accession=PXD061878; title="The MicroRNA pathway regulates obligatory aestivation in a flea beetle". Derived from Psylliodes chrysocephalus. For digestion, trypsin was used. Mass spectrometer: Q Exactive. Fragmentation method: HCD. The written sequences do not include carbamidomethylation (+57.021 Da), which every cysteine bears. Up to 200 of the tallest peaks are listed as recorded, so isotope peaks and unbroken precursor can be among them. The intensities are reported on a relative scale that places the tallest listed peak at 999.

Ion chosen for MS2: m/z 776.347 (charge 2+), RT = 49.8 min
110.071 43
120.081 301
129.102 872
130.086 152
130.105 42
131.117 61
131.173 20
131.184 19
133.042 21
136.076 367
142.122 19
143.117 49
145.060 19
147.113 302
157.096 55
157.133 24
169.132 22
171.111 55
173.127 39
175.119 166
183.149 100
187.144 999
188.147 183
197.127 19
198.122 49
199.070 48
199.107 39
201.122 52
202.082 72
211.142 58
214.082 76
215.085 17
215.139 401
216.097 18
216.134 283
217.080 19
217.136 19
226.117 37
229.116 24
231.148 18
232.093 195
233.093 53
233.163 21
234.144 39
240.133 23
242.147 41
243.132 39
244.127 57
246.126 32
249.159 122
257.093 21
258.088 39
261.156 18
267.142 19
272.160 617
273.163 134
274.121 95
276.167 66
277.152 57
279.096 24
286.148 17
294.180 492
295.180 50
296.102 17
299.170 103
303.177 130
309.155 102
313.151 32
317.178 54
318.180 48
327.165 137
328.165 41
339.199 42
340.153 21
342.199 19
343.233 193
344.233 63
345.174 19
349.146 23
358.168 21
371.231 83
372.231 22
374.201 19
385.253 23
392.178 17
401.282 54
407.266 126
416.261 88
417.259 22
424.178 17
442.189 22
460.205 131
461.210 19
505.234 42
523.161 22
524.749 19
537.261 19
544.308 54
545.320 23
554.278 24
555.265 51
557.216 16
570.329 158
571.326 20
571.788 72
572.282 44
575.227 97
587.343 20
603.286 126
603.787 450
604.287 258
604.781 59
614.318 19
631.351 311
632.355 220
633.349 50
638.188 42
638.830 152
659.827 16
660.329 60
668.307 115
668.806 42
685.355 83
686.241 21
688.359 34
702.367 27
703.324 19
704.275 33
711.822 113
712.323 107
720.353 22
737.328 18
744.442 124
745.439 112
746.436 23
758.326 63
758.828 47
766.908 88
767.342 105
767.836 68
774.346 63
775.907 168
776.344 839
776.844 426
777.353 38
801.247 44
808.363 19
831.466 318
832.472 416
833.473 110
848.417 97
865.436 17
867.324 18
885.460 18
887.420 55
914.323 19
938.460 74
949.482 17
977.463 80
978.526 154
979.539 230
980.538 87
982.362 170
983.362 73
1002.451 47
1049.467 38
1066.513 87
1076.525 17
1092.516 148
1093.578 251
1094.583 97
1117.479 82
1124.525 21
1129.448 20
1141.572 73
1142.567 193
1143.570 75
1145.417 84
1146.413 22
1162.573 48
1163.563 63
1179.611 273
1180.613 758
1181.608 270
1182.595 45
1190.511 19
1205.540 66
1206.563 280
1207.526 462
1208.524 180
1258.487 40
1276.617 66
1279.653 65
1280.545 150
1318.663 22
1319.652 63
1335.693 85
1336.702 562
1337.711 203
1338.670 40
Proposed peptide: (ac)-SSKDDEYDYLFK
P(correct): 0.99
Competing matches: none in contention
Chemical formula: C70H98N14O26
Protein: Ras-related protein Rab-11A (PSYICH_LOCUS8720, A0A9P0CXD7)
Protein's organism: Psylliodes chrysocephalus
Observed mass: 1550.679 Da
Peaks accounted for: 120.081 imm. F, 129.102 y1-18, 130.086 y1-17, 130.105 y1-18 M+1, 136.076 imm. Y, 147.113 y1, 199.070 b2-18, 217.080 b2, 277.152 y2-17, 294.180 y2, 317.178 a3, 327.165 b3-18, 328.165 b3-18 M+1, 345.174 b3, 392.178 internal DYL, 407.266 y3, 442.189 b4-18, 460.205 b4, 461.210 b4 M+1, 557.216 b5-18, 570.329 y4, 575.227 b5, 668.307 y10^2+, 668.806 y10^2+ M+1, 685.355 y5, 704.275 b6, 711.822 y11^2+, 712.323 y11^2+ M+1, 767.342 prec-18^2+, 776.344 prec^2+, 776.844 prec^2+ M+1, 777.353 prec^2+ M+2, 848.417 y6, 867.324 b7, 977.463 y7, 982.362 b8, 983.362 b8 M+1, 1145.417 b9, 1146.413 b9 M+1, 1207.526 y9, 1208.524 y9 M+1
Probably mixed in: TIGVSNFSISQIQR (2+), giving 175.119 y1, 215.139 b2, 272.160 b3, 303.177 y2, 371.231 b4, 416.261 y3, 631.351 y5, 831.466 y7, 1179.611 y10, 1335.693 y12